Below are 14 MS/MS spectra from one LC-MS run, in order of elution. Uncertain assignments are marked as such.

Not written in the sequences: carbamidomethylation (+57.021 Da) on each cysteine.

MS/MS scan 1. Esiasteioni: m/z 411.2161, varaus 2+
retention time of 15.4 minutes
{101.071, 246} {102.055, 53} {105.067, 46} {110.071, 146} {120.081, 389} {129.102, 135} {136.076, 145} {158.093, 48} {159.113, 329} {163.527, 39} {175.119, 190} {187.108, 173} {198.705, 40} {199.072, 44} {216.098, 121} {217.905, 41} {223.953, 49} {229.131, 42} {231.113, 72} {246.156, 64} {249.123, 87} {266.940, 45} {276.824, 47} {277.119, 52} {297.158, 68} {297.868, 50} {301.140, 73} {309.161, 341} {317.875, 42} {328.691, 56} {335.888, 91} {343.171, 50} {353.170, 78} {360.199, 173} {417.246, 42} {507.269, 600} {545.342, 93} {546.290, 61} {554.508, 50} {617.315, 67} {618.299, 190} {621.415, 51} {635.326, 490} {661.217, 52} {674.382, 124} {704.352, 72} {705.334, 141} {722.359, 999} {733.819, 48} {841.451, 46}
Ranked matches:
1. VSQFNAR | confident
Chemical formula: C35H56N12O11
Measured neutral mass: 820.418 Da
Fragment assignments: 101.071 (imm. Q); 120.081 (imm. F); 158.093 (y1-17); 159.113 (a2); 175.119 (y1); 187.108 (b2); 216.098 (internal SQ); 229.131 (y2-17); 246.156 (y2); 297.158 (b3-18); 343.171 (y3-17); 353.170 (y6-17^2+); 360.199 (y3); 507.269 (y4); 618.299 (y5-17); 635.326 (y5); 704.352 (y6-18); 705.334 (y6-17); 722.359 (y6)

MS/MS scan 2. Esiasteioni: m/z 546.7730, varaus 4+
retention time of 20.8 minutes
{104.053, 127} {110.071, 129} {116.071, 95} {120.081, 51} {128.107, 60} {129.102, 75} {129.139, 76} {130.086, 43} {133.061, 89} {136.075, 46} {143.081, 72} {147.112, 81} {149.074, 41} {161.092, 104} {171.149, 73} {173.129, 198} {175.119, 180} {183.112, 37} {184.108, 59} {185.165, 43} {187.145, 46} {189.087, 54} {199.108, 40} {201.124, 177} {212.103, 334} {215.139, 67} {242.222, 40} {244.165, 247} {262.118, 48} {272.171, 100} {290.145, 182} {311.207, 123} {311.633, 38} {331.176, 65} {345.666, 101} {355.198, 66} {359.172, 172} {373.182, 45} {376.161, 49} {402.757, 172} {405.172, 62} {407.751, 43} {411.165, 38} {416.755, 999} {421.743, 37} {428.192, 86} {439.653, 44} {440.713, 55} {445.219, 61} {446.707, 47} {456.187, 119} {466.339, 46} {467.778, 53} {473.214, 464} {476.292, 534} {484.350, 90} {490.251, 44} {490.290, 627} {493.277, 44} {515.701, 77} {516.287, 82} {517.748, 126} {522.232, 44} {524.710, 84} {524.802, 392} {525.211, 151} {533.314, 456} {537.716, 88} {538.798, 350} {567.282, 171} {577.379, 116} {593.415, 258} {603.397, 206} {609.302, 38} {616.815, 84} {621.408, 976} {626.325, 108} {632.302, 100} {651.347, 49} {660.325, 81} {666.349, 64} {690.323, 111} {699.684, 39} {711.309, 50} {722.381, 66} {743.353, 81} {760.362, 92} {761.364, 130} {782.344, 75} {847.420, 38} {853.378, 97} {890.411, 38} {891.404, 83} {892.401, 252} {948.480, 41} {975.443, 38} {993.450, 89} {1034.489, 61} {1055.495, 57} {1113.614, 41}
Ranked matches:
1. STQDHAAAAVVVGPHGTPDEPK | fairly confident
Chemical formula: C93H146N28O33
Measured neutral mass: 2183.063 Da
Fragment assignments: 110.071 (imm. H); 129.102 (y1-18); 130.086 (y1-17); 147.112 (y1); 161.092 (a2); 189.087 (b2); 244.165 (y2); 311.633 (b6-18^2+); 355.198 (y3-18); 440.713 (y8^2+); 517.748 (y10^2+); 567.282 (y11^2+); 616.815 (y12^2+); 666.349 (y13^2+); 699.684 (y21^3+); 711.309 (b7); 743.353 (y7); 782.344 (b8); 853.378 (b9); 1034.489 (y10)

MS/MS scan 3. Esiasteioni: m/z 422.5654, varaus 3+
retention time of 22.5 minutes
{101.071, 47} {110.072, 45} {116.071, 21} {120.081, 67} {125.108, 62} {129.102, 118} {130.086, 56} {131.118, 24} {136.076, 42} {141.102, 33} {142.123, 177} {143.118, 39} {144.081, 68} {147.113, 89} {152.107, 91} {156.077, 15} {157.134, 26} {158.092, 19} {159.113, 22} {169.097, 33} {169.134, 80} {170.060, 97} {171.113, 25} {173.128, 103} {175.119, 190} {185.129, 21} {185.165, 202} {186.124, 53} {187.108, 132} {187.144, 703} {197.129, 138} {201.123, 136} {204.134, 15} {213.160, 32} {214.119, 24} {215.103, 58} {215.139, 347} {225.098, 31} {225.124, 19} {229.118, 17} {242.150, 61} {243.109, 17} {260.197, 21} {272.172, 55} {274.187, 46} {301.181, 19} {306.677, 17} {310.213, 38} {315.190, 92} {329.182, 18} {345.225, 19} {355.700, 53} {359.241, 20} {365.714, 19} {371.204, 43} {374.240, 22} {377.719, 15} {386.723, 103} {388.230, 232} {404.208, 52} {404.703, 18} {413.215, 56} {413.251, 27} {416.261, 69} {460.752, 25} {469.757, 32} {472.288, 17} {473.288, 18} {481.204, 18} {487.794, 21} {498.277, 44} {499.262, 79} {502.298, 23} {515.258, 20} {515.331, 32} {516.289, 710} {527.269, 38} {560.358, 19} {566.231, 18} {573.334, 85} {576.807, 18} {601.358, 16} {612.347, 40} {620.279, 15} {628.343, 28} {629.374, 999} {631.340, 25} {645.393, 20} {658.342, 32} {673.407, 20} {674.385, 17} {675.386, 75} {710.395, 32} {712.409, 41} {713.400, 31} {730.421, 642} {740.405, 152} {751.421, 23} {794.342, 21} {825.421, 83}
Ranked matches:
1. LVDLN(deam)HAQNIK | fairly confident
Chemical formula: C55H92N16O18
Measured neutral mass: 1264.674 Da
Fragment assignments: 101.071 (imm. Q); 110.072 (imm. H); 129.102 (y1-18); 130.086 (y1-17); 147.113 (y1); 185.165 (a2); 213.160 (b2); 260.197 (y2); 355.700 (y6^2+); 374.240 (y3); 404.703 (y7-17^2+); 413.215 (y7^2+); 469.757 (y8^2+); 502.298 (y4); 527.269 (y9^2+); 573.334 (y5); 576.807 (y10^2+); 710.395 (y6); 825.421 (y7)

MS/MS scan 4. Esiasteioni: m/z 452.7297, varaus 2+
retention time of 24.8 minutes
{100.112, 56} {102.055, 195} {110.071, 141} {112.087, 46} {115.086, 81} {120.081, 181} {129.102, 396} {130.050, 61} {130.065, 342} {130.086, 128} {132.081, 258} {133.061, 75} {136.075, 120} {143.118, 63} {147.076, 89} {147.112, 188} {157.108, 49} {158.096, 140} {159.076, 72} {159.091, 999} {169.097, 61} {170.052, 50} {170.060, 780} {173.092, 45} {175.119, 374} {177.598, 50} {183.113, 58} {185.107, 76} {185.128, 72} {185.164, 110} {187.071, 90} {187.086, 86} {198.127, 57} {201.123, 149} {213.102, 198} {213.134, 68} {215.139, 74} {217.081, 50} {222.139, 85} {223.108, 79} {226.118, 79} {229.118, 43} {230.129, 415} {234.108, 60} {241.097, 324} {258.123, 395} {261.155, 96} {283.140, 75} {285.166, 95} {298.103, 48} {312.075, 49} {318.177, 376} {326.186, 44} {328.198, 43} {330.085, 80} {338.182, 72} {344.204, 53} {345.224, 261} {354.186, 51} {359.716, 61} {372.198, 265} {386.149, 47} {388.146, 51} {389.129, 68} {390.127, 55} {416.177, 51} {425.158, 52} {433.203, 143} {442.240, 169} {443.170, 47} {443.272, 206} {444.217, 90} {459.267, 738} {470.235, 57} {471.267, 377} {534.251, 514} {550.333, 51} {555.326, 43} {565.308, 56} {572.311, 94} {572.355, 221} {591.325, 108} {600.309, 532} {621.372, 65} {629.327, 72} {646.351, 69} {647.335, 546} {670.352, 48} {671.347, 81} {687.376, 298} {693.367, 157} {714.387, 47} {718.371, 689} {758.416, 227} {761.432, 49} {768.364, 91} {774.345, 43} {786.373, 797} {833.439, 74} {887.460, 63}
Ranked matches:
1. WAITDGNK | confident
Chemical formula: C40H61N11O13
Measured neutral mass: 903.445 Da
Fragment assignments: 129.102 (y1-18); 130.086 (y1-17); 147.112 (y1); 159.091 (imm. W); 230.129 (a2); 258.123 (b2); 261.155 (y2); 318.177 (y3); 388.146 (internal TDGN); 416.177 (y4-17); 433.203 (y4); 444.217 (parent-17^2+); 534.251 (y5); 629.327 (y6-18); 647.335 (y6); 718.371 (y7)

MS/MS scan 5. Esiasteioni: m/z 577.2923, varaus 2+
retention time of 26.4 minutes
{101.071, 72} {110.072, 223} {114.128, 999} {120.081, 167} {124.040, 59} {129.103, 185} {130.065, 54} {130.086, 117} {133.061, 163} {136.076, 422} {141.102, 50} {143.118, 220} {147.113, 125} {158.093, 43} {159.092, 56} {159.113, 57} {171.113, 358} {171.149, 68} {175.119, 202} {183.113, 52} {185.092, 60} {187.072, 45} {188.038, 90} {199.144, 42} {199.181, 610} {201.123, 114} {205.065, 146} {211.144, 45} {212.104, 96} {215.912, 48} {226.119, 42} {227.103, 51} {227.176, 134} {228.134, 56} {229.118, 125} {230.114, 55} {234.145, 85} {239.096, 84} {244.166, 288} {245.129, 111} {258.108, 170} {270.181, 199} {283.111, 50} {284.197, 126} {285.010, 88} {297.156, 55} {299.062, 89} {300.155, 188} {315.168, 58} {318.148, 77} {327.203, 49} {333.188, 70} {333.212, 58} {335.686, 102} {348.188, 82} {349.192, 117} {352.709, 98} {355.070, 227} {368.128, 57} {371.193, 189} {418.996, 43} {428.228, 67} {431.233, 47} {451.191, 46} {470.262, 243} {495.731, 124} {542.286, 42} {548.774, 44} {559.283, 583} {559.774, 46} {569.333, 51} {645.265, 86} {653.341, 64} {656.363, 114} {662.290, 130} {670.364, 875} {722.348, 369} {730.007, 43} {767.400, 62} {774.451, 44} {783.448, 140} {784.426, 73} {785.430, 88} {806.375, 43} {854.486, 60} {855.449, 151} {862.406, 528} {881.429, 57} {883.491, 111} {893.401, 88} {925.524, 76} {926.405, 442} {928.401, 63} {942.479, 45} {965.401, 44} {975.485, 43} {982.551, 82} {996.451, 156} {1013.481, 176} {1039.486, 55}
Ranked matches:
1. LLGM(ox)YPEGTR as its M+1 isotope | confident
Chemical formula: C50H81N13O16S
Measured neutral mass: 1152.570 Da (M+1 peak)
Fragment assignments: 136.076 (imm. Y); 158.093 (y1-17); 175.119 (y1); 199.181 (a2); 227.176 (b2); 284.197 (b3); 318.148 (internal LGM(ox)); 333.188 (y3); 368.128 (internal GM(ox)Y); 431.233 (b4); 559.283 (y5); 722.348 (y6); 862.406 (y8-64); 926.405 (y8); 975.485 (y9-64); 1039.486 (y9)

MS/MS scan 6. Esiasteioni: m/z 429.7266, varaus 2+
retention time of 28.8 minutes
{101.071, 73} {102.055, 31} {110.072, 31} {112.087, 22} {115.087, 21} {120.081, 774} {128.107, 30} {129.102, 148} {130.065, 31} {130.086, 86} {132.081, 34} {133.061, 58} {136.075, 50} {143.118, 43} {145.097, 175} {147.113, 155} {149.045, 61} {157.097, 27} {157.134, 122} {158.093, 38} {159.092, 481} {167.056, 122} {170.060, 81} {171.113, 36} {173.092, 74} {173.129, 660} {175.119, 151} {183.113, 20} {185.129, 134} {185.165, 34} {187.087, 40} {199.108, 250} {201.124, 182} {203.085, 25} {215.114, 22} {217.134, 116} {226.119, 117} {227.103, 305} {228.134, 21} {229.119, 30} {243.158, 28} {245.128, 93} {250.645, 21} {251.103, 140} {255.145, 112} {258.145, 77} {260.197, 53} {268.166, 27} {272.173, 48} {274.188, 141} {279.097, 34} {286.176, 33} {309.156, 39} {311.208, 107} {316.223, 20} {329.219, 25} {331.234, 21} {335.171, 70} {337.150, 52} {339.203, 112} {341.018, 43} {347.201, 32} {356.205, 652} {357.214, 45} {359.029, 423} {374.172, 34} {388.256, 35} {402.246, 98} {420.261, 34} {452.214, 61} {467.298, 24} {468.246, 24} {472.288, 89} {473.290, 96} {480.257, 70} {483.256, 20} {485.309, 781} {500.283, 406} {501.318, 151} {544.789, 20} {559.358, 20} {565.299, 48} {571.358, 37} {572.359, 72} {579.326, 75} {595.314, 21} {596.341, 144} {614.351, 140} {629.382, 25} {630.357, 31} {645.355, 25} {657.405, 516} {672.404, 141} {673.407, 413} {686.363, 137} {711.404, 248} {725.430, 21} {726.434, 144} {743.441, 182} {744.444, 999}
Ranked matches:
1. TAWPEVR | doubtful
Measured neutral mass: 857.439 Da
Fragment assignments: 102.055 (imm. E); 112.087 (imm. R-17); 145.097 (a2); 158.093 (y1-17); 159.092 (imm. W); 173.092 (b2); 175.119 (y1); 250.645 (y4^2+); 274.188 (y2); 335.171 (y5-17^2+); 483.256 (y4-17); 500.283 (y4); 686.363 (y5)

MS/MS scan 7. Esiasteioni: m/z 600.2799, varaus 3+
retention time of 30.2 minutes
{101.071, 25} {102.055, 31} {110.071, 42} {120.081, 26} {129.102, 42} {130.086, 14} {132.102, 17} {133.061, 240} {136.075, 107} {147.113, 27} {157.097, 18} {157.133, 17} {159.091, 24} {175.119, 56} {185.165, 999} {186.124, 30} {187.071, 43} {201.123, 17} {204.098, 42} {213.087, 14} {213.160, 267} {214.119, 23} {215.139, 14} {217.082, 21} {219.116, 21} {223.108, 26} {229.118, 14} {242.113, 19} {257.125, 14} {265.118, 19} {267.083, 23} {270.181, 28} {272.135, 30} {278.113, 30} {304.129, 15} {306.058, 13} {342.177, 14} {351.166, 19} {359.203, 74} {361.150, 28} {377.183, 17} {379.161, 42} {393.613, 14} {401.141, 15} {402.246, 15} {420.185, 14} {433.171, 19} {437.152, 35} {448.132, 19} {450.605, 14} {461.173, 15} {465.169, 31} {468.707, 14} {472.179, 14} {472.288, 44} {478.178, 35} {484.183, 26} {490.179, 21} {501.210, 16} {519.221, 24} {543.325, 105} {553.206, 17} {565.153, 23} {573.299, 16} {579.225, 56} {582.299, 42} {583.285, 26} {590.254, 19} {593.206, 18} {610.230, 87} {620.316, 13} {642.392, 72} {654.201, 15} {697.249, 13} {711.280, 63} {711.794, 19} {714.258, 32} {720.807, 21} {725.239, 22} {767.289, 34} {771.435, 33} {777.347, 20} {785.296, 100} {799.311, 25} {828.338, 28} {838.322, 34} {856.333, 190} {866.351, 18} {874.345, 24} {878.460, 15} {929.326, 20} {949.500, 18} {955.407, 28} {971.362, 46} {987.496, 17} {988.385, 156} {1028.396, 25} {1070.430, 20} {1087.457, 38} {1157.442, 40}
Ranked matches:
1. M(ox)VDEHGEDVEVALPSR | fairly confident
Chemical formula: C74H119N21O29S
Measured neutral mass: 1797.818 Da
Fragment assignments: 102.055 (imm. E); 110.071 (imm. H); 175.119 (y1); 219.116 (a2); 342.177 (y3-17); 359.203 (y3); 465.169 (b8^2+); 472.288 (y4); 543.325 (y5); 579.225 (b10^2+); 610.230 (b5-18); 642.392 (y6); 771.435 (y7); 929.326 (b8); 1028.396 (b9); 1157.442 (b10)

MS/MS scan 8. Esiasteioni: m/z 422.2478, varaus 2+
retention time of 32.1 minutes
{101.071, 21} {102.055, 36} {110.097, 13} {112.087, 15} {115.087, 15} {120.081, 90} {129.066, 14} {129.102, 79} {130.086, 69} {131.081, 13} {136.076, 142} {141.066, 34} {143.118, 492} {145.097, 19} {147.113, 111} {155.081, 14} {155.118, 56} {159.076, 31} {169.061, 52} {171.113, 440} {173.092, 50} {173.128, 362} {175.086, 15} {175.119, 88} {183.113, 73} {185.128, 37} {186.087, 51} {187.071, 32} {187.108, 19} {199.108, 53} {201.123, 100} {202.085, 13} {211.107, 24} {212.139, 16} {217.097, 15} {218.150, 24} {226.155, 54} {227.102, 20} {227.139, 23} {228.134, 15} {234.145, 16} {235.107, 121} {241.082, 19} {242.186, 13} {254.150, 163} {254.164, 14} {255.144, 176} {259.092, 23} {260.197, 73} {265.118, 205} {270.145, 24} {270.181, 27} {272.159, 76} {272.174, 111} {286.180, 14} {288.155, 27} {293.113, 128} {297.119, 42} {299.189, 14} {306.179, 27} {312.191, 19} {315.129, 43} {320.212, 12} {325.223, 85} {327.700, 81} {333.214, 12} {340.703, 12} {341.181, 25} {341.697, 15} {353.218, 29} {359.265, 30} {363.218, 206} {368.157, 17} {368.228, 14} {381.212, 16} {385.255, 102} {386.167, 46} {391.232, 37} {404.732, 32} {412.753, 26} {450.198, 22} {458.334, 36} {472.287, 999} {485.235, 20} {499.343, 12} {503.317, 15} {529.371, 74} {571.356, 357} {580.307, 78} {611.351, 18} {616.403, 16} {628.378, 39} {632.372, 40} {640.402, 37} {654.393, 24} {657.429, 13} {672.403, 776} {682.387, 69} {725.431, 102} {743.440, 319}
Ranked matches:
1. (fo)-GTQAVVLK | doubtful
Measured neutral mass: 842.481 Da
Fragment assignments: 101.071 (imm. Q); 129.102 (y1-18); 130.086 (y1-17); 147.113 (y1); 159.076 (a2); 169.061 (b2-18); 187.071 (b2); 242.186 (y2-18); 260.197 (y2); 297.119 (b3-18); 315.129 (b3); 359.265 (y3); 368.157 (b4-18); 386.167 (b4); 458.334 (y4); 485.235 (b5); 529.371 (y5); 640.402 (y6-17); 657.429 (y6)

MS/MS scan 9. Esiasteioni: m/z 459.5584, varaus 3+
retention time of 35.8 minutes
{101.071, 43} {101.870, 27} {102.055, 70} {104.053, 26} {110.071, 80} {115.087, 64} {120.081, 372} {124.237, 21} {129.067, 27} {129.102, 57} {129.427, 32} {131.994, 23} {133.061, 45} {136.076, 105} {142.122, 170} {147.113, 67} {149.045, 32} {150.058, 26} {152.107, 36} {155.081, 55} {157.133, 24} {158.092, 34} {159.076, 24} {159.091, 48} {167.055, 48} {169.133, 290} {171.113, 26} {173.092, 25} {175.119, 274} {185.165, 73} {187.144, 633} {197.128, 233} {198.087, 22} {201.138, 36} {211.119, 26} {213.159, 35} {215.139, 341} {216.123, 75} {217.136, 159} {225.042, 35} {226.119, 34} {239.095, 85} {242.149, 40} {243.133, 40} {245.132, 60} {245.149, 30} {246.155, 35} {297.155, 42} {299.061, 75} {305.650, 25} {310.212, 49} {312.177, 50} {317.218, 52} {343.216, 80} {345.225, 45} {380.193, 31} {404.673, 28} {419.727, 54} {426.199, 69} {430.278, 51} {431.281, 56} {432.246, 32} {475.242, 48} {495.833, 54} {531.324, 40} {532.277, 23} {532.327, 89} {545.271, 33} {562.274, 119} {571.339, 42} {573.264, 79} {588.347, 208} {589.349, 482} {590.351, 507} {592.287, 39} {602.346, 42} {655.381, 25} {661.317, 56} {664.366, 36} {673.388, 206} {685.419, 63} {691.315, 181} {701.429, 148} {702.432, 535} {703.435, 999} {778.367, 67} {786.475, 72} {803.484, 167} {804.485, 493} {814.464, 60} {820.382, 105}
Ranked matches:
1. PGAAEFLESYHR | confident
Chemical formula: C62H89N17O19
Measured neutral mass: 1375.653 Da
Fragment assignments: 102.055 (imm. E); 110.071 (imm. H); 120.081 (imm. F); 136.076 (imm. Y); 155.081 (b2); 158.092 (y1-17); 175.119 (y1); 226.119 (b3); 297.155 (b4); 312.177 (y2); 426.199 (b5); 475.242 (y3); 545.271 (a6); 562.274 (y4); 573.264 (b6); 691.315 (y5)

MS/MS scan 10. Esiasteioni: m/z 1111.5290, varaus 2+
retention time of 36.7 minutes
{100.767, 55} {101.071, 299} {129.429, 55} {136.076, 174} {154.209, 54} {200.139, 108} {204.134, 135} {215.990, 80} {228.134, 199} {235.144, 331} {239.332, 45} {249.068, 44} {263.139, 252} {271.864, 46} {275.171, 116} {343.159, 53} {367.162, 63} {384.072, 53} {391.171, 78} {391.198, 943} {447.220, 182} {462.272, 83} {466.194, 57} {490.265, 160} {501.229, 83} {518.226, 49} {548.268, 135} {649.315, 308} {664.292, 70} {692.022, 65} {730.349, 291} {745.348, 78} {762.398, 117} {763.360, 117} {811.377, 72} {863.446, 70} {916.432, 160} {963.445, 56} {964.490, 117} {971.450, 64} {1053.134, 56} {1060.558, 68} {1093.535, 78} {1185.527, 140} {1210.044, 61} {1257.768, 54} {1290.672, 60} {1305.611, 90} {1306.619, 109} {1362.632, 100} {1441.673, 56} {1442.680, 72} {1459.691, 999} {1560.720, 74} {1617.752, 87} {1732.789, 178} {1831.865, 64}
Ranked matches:
1. YVQVN(deam)GTPGPDETTLTTGDAGK | confident
Chemical formula: C94H148N24O38
Measured neutral mass: 2221.043 Da
Fragment assignments: 101.071 (imm. Q); 136.076 (imm. Y); 200.139 (internal VQ-28); 204.134 (y2); 228.134 (internal VQ); 235.144 (a2); 263.139 (b2); 275.171 (y3); 343.159 (internal QVN(deam)); 367.162 (internal PGPD); 391.198 (b3); 447.220 (y5); 462.272 (a4); 490.265 (b4); 548.268 (y6); 649.315 (y7); 730.349 (y15^2+); 745.348 (b7-18); 762.398 (y8); 763.360 (b7); 863.446 (y9); 916.432 (y19^2+); 964.490 (y10); 971.450 (y20-18^2+); 1093.535 (y11); 1305.611 (y13); 1306.619 (y13 13C); 1362.632 (y14); 1441.673 (y15-18); 1442.680 (y15-18 13C); 1459.691 (y15); 1617.752 (y17); 1732.789 (y18); 1831.865 (y19)

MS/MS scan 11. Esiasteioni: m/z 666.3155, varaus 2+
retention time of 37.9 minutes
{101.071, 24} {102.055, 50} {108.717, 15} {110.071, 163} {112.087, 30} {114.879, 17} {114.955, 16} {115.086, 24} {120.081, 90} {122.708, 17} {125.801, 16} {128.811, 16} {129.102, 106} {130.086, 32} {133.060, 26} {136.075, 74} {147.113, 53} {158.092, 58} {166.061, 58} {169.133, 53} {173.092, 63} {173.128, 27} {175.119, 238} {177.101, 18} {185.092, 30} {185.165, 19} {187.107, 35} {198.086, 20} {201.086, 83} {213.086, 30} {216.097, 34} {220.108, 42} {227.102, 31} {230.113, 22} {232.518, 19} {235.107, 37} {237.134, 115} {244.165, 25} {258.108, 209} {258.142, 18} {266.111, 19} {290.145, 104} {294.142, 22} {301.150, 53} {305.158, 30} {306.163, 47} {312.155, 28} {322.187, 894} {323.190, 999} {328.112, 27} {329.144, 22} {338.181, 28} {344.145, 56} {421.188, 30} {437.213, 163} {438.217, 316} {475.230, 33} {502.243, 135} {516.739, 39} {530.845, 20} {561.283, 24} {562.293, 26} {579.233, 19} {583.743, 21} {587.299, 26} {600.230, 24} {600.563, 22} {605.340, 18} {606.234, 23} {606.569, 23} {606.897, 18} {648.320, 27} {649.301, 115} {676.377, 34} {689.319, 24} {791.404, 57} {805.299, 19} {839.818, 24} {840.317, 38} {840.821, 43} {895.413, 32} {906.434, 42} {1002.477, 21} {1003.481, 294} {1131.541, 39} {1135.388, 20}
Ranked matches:
1. AEGAPDDALW(diox)VR | fairly confident
Chemical formula: C57H86N16O21
Measured neutral mass: 1330.616 Da
Fragment assignments: 102.055 (imm. E); 112.087 (imm. R-17); 158.092 (y1-17); 173.092 (a2); 175.119 (y1); 201.086 (b2); 230.113 (a3); 258.108 (b3); 301.150 (a4); 328.112 (internal PDD); 329.144 (b4); 475.230 (y3-17); 502.243 (y8^2+); 605.340 (y4); 676.377 (y5); 791.404 (y6); 906.434 (y7); 1003.481 (y8); 1131.541 (y10)

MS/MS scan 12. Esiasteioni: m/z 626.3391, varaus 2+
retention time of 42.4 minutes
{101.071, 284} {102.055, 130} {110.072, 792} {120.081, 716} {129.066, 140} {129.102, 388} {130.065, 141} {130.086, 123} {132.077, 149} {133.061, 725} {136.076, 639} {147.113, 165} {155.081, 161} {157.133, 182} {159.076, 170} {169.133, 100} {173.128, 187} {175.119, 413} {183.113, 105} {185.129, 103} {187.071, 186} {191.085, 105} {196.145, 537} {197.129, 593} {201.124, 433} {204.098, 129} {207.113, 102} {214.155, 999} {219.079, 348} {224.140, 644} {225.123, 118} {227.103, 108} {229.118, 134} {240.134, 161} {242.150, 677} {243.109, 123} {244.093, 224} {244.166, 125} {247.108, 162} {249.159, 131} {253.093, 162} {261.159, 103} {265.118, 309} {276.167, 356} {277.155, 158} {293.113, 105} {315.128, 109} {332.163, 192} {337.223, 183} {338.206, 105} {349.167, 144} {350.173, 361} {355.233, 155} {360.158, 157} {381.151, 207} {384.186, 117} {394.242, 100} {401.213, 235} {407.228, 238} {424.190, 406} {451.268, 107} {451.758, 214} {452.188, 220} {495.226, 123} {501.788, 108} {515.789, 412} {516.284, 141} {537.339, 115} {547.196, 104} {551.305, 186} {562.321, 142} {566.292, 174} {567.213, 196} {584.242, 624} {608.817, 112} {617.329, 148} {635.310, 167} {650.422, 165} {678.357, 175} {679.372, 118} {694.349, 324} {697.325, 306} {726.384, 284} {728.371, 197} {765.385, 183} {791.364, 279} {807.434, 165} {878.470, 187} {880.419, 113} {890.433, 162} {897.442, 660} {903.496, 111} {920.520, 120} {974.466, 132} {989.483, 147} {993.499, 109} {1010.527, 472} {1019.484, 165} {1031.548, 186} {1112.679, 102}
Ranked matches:
1. QLISLIHDQAN | confident
Chemical formula: C54H90N16O18
Measured neutral mass: 1250.664 Da
Fragment assignments: 101.071 (a1); 110.072 (imm. H); 133.061 (y1); 173.128 (internal IS-28); 183.113 (internal IS-18); 187.071 (y2-17); 201.124 (internal IS); 204.098 (y2); 214.155 (a2); 224.140 (b2-18); 225.123 (b2-17); 242.150 (b2); 244.093 (internal DQ); 253.093 (internal HD); 315.128 (y3-17); 337.223 (b3-18); 338.206 (b3-17); 349.167 (y6^2+); 355.233 (b3); 381.151 (internal HDQ); 394.242 (b7-18^2+); 451.268 (internal SLIH); 451.758 (b8-18^2+); 452.188 (internal HDQA); 515.789 (b9-18^2+); 516.284 (b9-17^2+); 537.339 (b5-18); 551.305 (b10-18^2+); 567.213 (y5-17); 584.242 (y5); 617.329 (parent-18^2+); 650.422 (b6-18); 697.325 (y6); 880.419 (y8-17); 897.442 (y8); 903.496 (b8-17); 920.520 (b8); 993.499 (y9-17); 1010.527 (y9); 1031.548 (b9-17)

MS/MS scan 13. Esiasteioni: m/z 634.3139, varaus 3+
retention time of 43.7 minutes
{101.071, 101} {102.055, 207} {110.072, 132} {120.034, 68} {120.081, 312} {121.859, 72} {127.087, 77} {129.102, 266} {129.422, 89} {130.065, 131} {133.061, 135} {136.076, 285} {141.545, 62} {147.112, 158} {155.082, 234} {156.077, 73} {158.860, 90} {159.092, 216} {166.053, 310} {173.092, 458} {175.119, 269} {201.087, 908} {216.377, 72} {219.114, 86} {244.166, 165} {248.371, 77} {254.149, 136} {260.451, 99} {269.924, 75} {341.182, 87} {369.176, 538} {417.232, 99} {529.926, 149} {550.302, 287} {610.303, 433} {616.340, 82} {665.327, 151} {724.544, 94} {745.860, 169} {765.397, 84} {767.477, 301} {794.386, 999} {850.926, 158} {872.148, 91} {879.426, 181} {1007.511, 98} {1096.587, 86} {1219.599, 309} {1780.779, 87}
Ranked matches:
1. AELPGVDPDKDVDIM(diox)VR | fairly confident
Chemical formula: C80H133N21O30S
Measured neutral mass: 1899.920 Da
Fragment assignments: 102.055 (imm. E); 127.087 (internal PG-28); 155.082 (internal PG); 173.092 (a2); 175.119 (y1); 201.087 (b2); 219.114 (y3^2+); 254.149 (internal PGV); 341.182 (internal PDK); 369.176 (internal PGVD); 529.926 (y14^3+); 550.302 (y4); 610.303 (y10^2+); 665.327 (y5); 745.860 (y13^2+); 794.386 (y14^2+); 850.926 (y15^2+); 879.426 (y7); 1007.511 (y8); 1219.599 (y10)

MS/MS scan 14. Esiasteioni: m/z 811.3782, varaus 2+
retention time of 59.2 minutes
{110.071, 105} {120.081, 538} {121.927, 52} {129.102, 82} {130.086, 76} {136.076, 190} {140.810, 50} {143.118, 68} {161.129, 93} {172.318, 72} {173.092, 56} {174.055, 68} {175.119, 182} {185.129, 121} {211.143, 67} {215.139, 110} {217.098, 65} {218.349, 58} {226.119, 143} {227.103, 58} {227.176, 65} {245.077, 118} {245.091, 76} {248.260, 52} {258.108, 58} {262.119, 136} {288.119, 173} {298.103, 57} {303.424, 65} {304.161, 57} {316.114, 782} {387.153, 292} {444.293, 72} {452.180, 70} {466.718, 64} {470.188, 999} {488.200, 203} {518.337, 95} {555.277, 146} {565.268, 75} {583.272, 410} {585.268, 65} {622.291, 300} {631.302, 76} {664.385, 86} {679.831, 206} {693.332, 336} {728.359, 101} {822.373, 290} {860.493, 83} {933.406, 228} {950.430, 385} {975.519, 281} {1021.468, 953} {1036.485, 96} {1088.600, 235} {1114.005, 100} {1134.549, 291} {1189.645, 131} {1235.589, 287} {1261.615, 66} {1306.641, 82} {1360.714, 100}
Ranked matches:
1. (fo)-TDAATLAQEAGNFER | fairly confident
Chemical formula: C67H104N20O27
Measured neutral mass: 1620.742 Da
Fragment assignments: 120.081 (imm. F); 173.092 (internal AT); 175.119 (y1); 185.129 (internal LA); 215.139 (internal TL); 245.077 (b2); 258.108 (internal QE); 262.119 (internal NF); 288.119 (a3); 298.103 (b3-18); 304.161 (y2); 316.114 (b3); 387.153 (b4); 466.718 (y8-18^2+); 470.188 (b5-18); 488.200 (b5); 565.268 (y4); 583.272 (b6-18); 622.291 (y5); 693.332 (y6); 822.373 (y7); 933.406 (y8-17); 950.430 (y8); 1021.468 (y9); 1134.549 (y10); 1235.589 (y11); 1306.641 (y12)

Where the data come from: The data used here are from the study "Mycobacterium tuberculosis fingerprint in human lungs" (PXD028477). Organisms in this study: Homo sapiens and Mycobacterium tuberculosis H37Rv. Proof-of-concept study testing whether pulmonary tuberculosis can be diagnosed from exhaled breath condensate (EBC) by detecting Mycobacterium tuberculosis lipids, lipoarabinomannan and proteins. Label-free proteomics compared individual EBCs from smear-positive adult TB patients and culture- or smear-positive children with healthy adults, healthy children and adults with bacterial pneumonia, and followed some children during anti-TB treatment. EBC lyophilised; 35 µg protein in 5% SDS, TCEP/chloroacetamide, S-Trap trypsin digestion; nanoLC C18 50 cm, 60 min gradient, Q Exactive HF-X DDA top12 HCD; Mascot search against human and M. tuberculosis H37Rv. Sample conditions: material: exhaled breath condensate; extract: total protein, trypsin digest. Peptides were generated by digestion with trypsin. Measured on Q Exactive HF-X.